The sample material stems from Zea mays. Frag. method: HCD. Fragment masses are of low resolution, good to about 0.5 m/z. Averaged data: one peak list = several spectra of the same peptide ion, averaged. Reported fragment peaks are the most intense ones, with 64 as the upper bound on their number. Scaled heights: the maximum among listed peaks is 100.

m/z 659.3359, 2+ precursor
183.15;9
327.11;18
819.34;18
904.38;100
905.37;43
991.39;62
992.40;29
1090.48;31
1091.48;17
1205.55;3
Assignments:
- 327.11: b3
- 904.38: y8
- 905.37: y8 isotope
- 991.39: y9
- 992.40: y9 isotope
- 1090.48: y10
- 1091.48: y10 isotope
Potential peptides: {"INVSPEVSESTR": 0.90}
Monoisotopic mass: 1316.6572 Da
Matched intensity: 91%
Bond coverage: 3 of 11
Stretches of unproven order: I1-N2, P5-R12